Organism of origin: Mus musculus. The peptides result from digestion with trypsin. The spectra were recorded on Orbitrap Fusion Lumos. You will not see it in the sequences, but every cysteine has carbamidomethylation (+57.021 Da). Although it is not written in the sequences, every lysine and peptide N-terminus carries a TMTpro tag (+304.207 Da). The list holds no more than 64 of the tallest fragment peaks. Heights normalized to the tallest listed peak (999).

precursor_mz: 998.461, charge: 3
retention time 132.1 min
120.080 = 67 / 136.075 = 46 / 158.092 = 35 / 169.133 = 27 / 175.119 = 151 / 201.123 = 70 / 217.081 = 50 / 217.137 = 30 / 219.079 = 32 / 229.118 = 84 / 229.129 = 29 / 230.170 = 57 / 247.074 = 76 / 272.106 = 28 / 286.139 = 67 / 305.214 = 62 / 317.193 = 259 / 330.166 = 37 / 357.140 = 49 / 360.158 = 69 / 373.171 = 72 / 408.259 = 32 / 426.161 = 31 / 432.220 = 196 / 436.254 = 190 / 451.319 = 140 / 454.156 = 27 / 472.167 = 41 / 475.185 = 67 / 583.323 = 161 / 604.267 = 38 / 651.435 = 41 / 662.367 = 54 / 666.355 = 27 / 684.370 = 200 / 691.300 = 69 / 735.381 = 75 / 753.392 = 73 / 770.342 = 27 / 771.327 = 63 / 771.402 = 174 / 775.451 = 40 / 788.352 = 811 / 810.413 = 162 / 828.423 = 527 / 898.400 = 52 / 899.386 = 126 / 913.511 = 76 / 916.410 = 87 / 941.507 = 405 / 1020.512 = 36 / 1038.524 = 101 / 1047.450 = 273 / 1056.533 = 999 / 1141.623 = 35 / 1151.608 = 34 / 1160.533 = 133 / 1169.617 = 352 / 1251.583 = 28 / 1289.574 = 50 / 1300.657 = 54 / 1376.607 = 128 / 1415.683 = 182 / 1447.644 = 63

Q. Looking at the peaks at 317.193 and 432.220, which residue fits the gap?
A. They sit 115.027 apart, and that matches aspartate (D) (residue mass 115.027).

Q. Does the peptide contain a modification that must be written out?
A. No modifications to list.

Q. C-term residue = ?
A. Arginine, R.

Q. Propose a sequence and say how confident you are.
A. MFTSGIDLMDMASELMQPSGDDAAR
Est. probability: 99%

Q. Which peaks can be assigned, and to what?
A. y1 175.119; y3 317.193; y4 432.220; y6 604.267; y7 691.300; y8 788.352; y9 916.410; y10 1047.450; y11 1160.533; y12 1289.574; y13 1376.607; y14 1447.644; b1 436.254; b2 583.323; b3 684.370; b4 771.402; b5 828.423; b6 941.507; b7 1056.533; b8 1169.617; b9 1300.657; b10 1415.683; y1-NH3 158.092; y2-NH3 229.129; y8-H2O 770.342; y8-NH3 771.327; y9-H2O 898.400; y9-NH3 899.386; b3-H2O 666.355; b4-H2O 753.392; b5-H2O 810.413; b7-H2O 1038.524; b8-H2O 1151.608; a1 408.259; a6 913.511; a8 1141.623; int. ID-CO 201.123; int. SE 217.081; int. MD-CO 219.079; int. ID 229.118; int. MD 247.074; int. GID 286.139; int. SEL 330.166; int. PSGD 357.140; int. DLM 360.158; int. SGID 373.171; int. PSGDD 472.167; int. DLMD 475.185; F immonium 120.080; whole tag 305.214

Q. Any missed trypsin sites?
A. Zero.